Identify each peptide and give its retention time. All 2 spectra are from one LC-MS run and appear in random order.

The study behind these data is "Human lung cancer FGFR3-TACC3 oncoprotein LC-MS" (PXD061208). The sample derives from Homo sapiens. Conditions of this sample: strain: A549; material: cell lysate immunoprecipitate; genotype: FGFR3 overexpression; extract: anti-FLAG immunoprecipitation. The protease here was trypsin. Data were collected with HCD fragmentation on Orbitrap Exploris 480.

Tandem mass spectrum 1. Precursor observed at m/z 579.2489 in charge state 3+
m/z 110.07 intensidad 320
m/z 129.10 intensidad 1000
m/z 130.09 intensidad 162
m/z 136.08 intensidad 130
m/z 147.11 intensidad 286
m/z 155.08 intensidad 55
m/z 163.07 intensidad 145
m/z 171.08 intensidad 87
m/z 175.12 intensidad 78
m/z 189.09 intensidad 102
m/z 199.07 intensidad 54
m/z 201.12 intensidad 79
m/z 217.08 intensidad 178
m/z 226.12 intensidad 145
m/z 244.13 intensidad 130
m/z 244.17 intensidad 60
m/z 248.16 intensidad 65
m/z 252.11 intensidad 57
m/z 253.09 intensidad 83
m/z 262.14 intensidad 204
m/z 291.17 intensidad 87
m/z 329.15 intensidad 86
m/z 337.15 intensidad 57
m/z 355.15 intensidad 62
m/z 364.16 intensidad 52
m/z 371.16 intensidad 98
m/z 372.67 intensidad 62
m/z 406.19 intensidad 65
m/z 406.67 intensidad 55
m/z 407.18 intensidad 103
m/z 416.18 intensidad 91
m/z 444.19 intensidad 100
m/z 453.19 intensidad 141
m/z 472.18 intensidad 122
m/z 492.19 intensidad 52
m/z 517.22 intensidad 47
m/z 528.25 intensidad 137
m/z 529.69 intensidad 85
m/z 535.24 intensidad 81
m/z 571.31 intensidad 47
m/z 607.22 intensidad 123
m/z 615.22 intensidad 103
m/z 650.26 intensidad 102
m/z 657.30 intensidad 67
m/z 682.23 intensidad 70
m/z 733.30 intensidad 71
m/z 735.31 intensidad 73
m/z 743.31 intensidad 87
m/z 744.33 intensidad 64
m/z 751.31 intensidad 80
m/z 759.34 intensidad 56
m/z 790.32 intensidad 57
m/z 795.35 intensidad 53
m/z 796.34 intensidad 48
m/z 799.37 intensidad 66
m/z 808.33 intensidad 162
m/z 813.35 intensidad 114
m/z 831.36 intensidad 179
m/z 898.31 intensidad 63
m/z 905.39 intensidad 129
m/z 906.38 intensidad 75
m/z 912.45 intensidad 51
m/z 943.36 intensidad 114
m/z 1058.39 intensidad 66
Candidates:
1) KFDHESSPGTDEDKSG, probability 99%
Peak labels: {"y2": 163.07, "y3": 291.17, "y4": 406.19, "y5": 535.24, "y6": 650.26, "y7": 751.31, "y8": 808.33, "y9": 905.39, "y9^2+": 453.19, "b4": 528.25, "b5": 657.30, "b6": 744.33, "b6^2+": 372.67, "b7": 831.36, "b7^2+": 416.18, "y5-H2O": 517.22, "y7-H2O": 733.30, "y8-H2O": 790.32, "y9-H2O^2+": 444.19, "b7-H2O": 813.35, "b7-H2O^2+": 407.18, "PGTD internal": 371.16, "PGTDED internal": 615.22, "immonium H": 110.07}
Elution time: 13.6 minutes

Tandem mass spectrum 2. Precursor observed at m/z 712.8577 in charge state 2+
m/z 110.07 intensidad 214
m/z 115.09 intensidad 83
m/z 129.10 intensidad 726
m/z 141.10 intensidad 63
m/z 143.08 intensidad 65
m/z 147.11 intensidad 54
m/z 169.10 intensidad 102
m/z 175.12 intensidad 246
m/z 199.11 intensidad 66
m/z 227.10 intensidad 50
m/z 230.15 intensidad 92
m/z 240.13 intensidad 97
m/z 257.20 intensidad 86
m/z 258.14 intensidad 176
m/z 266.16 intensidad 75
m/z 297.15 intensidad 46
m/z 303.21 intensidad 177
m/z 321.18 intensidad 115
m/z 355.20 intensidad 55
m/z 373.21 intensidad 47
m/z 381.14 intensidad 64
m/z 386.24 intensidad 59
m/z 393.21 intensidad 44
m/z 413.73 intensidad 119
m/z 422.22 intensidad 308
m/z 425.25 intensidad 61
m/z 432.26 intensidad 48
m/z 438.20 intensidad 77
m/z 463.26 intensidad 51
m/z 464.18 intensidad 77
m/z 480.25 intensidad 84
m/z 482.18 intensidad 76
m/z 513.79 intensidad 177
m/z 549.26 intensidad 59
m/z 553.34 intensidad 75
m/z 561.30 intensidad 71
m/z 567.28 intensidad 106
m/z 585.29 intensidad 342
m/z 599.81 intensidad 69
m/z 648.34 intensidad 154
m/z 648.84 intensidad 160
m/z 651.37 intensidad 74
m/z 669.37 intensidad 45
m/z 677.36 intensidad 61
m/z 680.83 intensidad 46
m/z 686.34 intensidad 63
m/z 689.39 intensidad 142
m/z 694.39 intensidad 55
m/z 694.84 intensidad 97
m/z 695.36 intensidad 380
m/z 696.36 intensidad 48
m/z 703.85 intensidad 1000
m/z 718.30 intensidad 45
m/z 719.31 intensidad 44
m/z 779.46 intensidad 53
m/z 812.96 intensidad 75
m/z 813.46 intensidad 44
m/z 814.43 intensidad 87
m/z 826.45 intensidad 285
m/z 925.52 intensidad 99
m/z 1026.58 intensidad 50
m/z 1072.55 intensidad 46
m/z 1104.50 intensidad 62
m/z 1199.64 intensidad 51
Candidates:
1) EPGDTVHKEEKR, probability 99%
Peak labels: {"y1": 175.12, "y2": 303.21, "y3": 432.26, "y4": 561.30, "y5": 689.39, "y6": 826.45, "y6^2+": 413.73, "y7": 925.52, "y7^2+": 463.26, "y8": 1026.58, "y8^2+": 513.79, "y10^2+": 599.81, "y11^2+": 648.34, "b2": 227.10, "b4-H2O": 381.14, "b5-H2O": 482.18, "b10-H2O": 1104.50, "a2": 199.11, "precursor-H2O^2+": 703.85, "KE-CO internal": 230.15, "KE-H2O internal": 240.13, "KE internal": 258.14, "HK internal": 266.16, "immonium H": 110.07, "y11^2+ M+1": 648.84}
Elution time: 11.0 minutes